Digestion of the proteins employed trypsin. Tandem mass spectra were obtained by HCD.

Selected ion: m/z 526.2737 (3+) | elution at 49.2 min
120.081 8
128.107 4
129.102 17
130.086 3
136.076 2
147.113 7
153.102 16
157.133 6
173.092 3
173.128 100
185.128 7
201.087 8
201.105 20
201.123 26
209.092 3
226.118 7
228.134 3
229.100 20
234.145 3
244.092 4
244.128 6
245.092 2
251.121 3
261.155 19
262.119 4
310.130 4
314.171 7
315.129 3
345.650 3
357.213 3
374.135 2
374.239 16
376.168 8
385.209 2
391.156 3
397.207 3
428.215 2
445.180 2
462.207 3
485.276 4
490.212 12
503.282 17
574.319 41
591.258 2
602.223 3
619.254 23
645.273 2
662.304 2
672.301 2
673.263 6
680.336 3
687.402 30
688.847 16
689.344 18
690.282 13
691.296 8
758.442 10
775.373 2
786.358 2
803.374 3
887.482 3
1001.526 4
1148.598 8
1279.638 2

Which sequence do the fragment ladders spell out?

A neutral mass of 1575.799 Da follows from the precursor at m/z 526.2737 with charge 3+.

y-ion ladder, read starting at the C-terminus, from H2O plus a proton (19.018):
y1 147.113: +128.095 = K
y2 261.155: +114.042 = N
y3 374.239: +113.084 = L/I
y4 503.282: +129.043 = E
y5 574.319: +71.037 = A
y6 687.402: +113.083 = L/I
y7 758.442: +71.040 = A
y8 887.482: +129.040 = E
y9 1001.526: +114.044 = N
y10 1148.598: +147.072 = F
y11 1279.638: +131.040 = M
From the last y ion to the intact peptide (MH+): 297.17 = a gap, not read here

Together the steps give [297.17]MFNEALAELNK, with each open stretch written as its mass. Leu and Ile weigh the same, so both are written L.

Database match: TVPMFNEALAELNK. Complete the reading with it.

297.17: TVP, 297.169 by calculation
The whole peptide comes to 1575.797 Da, against 1575.799 measured.

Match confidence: 0.99
Peak assignments: 147.11 is y1+, 261.16 is y2+, 374.24 is y3+, 503.28 is y4+, 574.32 is y5+, 687.40 is y6+, 758.44 is y7+, 887.48 is y8+, 1001.53 is y9+, 1148.60 is y10+, 1279.64 is y11+, 688.85 is y12++, 201.12 is b2+, 129.10 is y1-H2O+, 130.09 is y1-NH3+, 244.13 is y2-NH3+, 357.21 is y3-NH3+, 485.28 is y4-H2O+, 680.34 is y12-NH3++, 173.13 is a2+, 157.13 is internal AL-CO, 173.09 is internal EA-CO, 185.13 is internal AL, 201.09 is internal EA, 201.11 is internal PM-CO, 228.13 is internal LN, 229.10 is internal PM, 244.09 is internal NE, 262.12 is internal FN, 314.17 is internal EAL, 315.13 is internal NEA, 376.17 is internal PMF, 385.21 is internal EALA, 428.22 is internal NEAL, 490.21 is internal PMFN, 619.25 is internal PMFNE, 120.08 is Imm-F, 689.34 is y12++ M+1